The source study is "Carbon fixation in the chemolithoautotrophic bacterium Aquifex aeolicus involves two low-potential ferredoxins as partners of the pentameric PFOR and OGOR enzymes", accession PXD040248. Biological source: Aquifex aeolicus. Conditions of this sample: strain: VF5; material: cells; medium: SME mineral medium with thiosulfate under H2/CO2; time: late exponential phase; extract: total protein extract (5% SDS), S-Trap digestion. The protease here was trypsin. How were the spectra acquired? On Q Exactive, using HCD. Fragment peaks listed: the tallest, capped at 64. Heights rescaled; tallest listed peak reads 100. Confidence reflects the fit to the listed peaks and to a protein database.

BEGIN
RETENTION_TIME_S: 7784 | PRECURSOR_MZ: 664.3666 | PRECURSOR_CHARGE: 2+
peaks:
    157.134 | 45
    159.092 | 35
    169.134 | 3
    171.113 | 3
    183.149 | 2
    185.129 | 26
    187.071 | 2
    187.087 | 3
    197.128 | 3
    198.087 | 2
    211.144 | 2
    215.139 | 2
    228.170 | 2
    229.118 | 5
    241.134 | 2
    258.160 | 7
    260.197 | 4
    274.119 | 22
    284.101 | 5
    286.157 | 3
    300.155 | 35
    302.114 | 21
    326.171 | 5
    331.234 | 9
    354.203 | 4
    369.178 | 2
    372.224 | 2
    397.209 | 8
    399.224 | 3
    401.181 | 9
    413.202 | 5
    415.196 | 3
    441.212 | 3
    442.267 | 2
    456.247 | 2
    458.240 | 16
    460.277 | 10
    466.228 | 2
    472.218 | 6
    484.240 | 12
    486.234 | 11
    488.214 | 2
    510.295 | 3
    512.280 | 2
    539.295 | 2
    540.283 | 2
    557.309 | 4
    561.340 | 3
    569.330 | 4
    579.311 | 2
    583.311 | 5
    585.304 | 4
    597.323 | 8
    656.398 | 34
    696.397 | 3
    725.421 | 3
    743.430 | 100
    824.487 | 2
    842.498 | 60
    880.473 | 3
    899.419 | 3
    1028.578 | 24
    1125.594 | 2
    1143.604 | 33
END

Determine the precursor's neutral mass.
The expression (m/z − 1.00728) × 2 evaluates to 1326.719 Da.

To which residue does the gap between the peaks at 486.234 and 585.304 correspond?
The two peaks differ by 99.070; this matches valine (V), residue mass 99.068.

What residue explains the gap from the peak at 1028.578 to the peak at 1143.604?
The distance between the peaks is 115.026, which fits the residue mass of aspartate (D), 115.027.

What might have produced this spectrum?
ALDWVSPVEALK
Estimated probability: 0.99

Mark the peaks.
ion	m/z
y7	743.430
y8	842.498
a2	157.134
imm. W	159.092
b3	300.155
y6	656.398
y10	1143.604
b2	185.129
y9	1028.578
int(DW-CO)	274.119
int(DW)	302.114
a4	458.240
b4	486.234
y4	460.277
int(DWV)	401.181
y3	331.234
int(PVEA)	397.209
int(WV-CO)	258.160
int(LD)	229.118
int(SPVE)	413.202
int(PVE)	326.171
b5	585.304
y2	260.197
a5	557.309
int(PVEAL)	510.295
int(LDW)	415.196
y7-H2O	725.421
int(PV-CO)	169.134
int(WV)	286.157
int(PV)	197.128
int(DWVS)	488.214
y10-H2O	1125.594
y8-H2O	824.487
y4-H2O	442.267